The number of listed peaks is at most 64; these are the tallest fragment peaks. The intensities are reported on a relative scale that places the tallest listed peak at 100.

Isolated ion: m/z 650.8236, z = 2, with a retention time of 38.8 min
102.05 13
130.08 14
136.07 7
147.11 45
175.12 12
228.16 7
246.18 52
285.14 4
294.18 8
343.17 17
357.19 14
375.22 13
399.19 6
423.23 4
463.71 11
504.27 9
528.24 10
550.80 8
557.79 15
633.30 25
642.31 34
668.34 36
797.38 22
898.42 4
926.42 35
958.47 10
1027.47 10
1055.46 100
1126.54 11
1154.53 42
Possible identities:
  RGEPLDEEEVK: very strong
Modified residues: none | Theoretical neutral mass: 1299.6307 Da | Precursor mass error: +1.5 ppm | Backbone bonds with an ion: 6 of 10 | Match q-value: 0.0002 | Measured neutral mass: 1299.633 Da | Stretches of unproven order: R1-E3, P4-D6
Peaks accounted for: 147.11 -> y1+; 246.18 -> y2+; 375.22 -> y3+; 504.27 -> y4+; 633.30 -> y5+; 958.47 -> y8+; 343.17 -> b3+; 668.34 -> b6+; 797.38 -> b7+; 399.19 -> b7++; 926.42 -> b8+; 463.71 -> b8++; 1055.46 -> b9+; 528.24 -> b9++; 1154.53 -> b10+; 130.08 -> y1-NH3+; 898.42 -> a8+; 1027.47 -> a9+; 1126.54 -> a10+; 642.31 -> prec-NH3++; 102.05 -> immonium E

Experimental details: Sample organism: Heligmosomoides polygyrus bakeri. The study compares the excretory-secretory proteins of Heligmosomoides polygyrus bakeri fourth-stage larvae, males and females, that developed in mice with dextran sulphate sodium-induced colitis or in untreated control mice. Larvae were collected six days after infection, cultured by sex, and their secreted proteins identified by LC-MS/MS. Enzyme used for proteolysis: trypsin. Instrument for these spectra: LTQ Orbitrap Elite.